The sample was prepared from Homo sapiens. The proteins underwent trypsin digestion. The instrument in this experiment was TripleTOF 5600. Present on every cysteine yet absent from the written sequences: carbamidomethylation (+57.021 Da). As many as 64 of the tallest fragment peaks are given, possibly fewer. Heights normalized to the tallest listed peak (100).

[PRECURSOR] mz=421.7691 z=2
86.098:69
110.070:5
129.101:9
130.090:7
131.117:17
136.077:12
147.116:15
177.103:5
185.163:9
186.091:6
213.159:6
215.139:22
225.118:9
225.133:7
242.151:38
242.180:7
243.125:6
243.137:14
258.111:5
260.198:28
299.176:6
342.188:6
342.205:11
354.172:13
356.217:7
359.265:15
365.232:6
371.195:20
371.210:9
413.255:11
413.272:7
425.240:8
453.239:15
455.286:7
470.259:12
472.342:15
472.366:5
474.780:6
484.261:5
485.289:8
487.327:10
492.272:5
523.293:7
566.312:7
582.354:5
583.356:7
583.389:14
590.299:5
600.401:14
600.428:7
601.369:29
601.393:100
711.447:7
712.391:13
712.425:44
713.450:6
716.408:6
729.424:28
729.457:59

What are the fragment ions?
86.098 → imm L/I
129.101 → y1-H2O
213.159 → internal LV
215.139 → internal EL-CO
242.151 → b2
243.137 → internal EL
258.111 → internal QE
260.198 → y2
342.205 → internal ELV
354.172 → b3-NH3
356.217 → y6-H2O++
359.265 → y3
365.232 → y6++
371.195 → b3
413.255 → precursor-NH3++
455.286 → internal ELVL
470.259 → internal QELV
472.342 → y4
566.312 → b5-NH3
583.356 → b5
583.389 → y5-H2O
601.393 → y5
711.447 → y6-H2O
712.425 → y6-NH3
729.457 → y6

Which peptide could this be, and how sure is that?
LQELVLK
Certainty: 99%